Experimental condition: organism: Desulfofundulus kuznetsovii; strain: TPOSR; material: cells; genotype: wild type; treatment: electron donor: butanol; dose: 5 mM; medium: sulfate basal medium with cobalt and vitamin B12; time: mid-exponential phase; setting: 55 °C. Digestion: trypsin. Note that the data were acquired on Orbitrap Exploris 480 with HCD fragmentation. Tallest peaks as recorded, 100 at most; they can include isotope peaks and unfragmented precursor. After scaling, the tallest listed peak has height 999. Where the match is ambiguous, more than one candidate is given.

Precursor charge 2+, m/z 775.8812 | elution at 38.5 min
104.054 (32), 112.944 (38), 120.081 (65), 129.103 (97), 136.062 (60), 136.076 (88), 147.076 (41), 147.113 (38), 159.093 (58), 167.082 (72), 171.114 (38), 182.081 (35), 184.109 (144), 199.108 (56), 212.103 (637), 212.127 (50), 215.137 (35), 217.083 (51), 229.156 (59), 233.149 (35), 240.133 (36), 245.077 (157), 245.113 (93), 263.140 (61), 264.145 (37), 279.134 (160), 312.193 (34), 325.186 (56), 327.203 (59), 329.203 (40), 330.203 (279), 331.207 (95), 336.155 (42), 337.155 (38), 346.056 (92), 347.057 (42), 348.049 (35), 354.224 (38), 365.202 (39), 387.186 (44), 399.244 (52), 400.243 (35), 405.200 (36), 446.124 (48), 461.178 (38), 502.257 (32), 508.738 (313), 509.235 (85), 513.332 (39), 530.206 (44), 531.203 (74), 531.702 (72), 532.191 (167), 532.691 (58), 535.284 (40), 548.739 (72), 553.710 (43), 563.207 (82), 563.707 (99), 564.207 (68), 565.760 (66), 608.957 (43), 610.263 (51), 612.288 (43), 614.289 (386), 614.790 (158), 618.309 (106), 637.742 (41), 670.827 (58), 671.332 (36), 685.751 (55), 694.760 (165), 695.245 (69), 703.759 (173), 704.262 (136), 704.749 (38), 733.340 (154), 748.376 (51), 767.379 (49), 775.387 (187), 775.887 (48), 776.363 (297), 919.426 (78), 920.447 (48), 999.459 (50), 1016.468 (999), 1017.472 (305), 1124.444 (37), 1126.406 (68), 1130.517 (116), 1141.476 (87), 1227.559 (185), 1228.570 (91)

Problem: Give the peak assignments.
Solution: 147.113 = y1 +K; 405.200 = y3 +EE; 618.309 = y5 +NV; 733.340 = y6 +D; 919.426 = y7 +W; 1016.468 = y8 +P; 508.738 = y8++; 1130.517 = y9 +N; 565.760 = y9++; 1227.559 = y10 +P; 614.289 = y10++; 670.827 = y11++ +L; 535.284 = b5; 129.103 = y1-H2O; 387.186 = y3-H2O; 999.459 = y8-NH3; 767.379 = precursor-NH3++; 325.186 = internal LPN; 610.263 = internal PNPWD; 159.093 = Imm-W; 509.235 = y8++ isotope; 614.790 = y10++ isotope; 671.332 = y11++ isotope; 1017.472 = y8 isotope; 1228.570 = y10 isotope

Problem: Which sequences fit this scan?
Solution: [Gln->pyro-Glu]-QVLPNPWDNVEEK (confidence 0.99)

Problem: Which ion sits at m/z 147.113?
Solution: m/z 147.113 is assigned as y1, that is, the last residue (K), charge 1+.

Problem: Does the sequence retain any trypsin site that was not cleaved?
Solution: There are none.

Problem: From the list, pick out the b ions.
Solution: b5.

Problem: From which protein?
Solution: 4-hydroxy-3-methylbut-2-enyl diphosphate reductase (ispH, A0A1M4VXV9, Desulfofundulus australicus), residues 615 to 627; number of other genes with the same peptide: 2.